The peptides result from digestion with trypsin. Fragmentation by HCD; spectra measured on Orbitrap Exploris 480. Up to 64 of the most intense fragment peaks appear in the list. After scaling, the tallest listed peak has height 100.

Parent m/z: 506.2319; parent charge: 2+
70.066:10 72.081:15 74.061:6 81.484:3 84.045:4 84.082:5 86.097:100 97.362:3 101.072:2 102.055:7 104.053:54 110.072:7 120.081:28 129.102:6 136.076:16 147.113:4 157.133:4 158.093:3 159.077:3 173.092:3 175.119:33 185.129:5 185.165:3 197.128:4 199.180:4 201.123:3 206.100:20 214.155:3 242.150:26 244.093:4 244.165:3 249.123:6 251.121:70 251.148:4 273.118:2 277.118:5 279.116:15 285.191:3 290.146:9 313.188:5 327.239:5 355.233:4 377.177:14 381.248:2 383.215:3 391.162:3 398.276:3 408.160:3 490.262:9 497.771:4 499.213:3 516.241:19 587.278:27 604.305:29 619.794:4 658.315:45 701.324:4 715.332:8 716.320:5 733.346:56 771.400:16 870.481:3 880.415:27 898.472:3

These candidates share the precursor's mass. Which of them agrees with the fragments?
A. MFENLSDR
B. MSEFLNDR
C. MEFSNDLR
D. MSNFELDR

A
b and y ions with a match: 9 for A, 3 for B, 4 for C and 3 for D.

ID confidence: almost certain
Peak assignments:
* 86.10 = immonium L/I
* 251.12 = a2
* 733.35 = y6
* 104.05 = immonium M
* 175.12 = y1
* 604.31 = y5
* 120.08 = immonium F
* 880.42 = y7
* 587.28 = y5-NH3
* 279.12 = b2
* 377.18 = y3
* 490.26 = y4
* 290.15 = y2
* 715.33 = y6-H2O
* 102.06 = immonium E
* 249.12 = int FE-CO
* 277.12 = int FE
* 716.32 = y6-NH3
* 244.09 = int EN
* 84.05 = immonium E-H2O
* 201.12 = int LS
* 158.09 = y1-NH3
* 391.16 = int FEN
* 408.16 = b3
* 273.12 = y2-NH3
Likely co-fragmented peptide: AGLLAAPEDR (2+, m/z 506.77): b3 242.15, b4 355.23, y4 516.24, y6 658.32, y7 771.40